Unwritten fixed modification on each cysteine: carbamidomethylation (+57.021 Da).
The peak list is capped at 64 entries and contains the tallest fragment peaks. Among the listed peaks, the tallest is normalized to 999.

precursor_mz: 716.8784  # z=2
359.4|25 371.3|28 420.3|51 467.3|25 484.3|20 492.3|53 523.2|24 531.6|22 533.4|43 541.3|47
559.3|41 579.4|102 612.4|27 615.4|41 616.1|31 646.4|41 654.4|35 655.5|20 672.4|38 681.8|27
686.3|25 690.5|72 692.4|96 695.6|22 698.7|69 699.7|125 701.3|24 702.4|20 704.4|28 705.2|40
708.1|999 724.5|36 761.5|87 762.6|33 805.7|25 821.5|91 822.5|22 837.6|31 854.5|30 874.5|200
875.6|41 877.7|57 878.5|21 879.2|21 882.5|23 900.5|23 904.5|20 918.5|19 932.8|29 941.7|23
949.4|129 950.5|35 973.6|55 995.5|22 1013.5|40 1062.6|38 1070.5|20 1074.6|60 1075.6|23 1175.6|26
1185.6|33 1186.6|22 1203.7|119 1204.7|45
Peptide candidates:
1. QEIIQELSSMVR | 99%
Modifications: none
Formula: C60H105N17O21S
Backbone bonds with an ion: 7 of 11
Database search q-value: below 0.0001
Precursor neutral mass: 1431.742 Da
Ion assignments:
y4: 492.3
y5: 579.4
y6: 692.4
y7: 821.5
y8: 949.4
y9: 1062.6
y10: 1175.6
b3: 371.3
b4: 484.3
b5: 612.4
b7: 854.5
b8: 941.7
b4-NH3: 467.3
b6-NH3: 724.5
b7-NH3: 837.6
prec-H2O(2+): 708.1
y7+i: 822.5
y8+i: 950.5

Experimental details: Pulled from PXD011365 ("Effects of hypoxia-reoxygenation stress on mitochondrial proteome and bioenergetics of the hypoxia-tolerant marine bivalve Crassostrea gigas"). This sample is of Magallana gigas origin. The sample: material: gill mitochondria; extract: phosphoprotein-enriched mitochondrial proteins. Digestion of the proteins employed trypsin. Low-resolution MS/MS; allow 0.5 m/z on fragment masses.